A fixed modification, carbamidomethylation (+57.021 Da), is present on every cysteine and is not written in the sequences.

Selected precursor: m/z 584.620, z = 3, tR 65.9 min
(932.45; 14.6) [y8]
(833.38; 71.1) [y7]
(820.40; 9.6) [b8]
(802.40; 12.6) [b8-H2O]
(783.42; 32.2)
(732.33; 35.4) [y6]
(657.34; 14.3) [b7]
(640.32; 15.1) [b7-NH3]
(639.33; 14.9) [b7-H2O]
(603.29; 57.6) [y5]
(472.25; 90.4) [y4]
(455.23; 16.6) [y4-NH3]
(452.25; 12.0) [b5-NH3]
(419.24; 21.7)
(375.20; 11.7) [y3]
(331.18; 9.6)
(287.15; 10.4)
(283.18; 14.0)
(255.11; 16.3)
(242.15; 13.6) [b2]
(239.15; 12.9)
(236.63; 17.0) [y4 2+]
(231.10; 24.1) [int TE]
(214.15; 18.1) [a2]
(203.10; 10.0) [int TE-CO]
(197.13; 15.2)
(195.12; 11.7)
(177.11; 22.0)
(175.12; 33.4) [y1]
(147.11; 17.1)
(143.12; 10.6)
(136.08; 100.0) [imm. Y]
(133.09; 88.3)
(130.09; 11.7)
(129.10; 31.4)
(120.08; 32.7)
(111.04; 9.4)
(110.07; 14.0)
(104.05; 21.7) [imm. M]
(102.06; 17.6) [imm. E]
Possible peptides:
#1 QILGGMGYVTEMPAER 99%
Mods: none; Theoretical neutral mass: 1750.8382 Da; Share of listed intensity explained: 62%; Protein: Short-chain specific acyl-CoA dehydrogenase, mitochondrial (ACADS, P16219); Protein positions: 365-380; Precursor neutral mass: 1750.838 Da

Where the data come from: Derived from Homo sapiens. Fragmentation mode: HCD.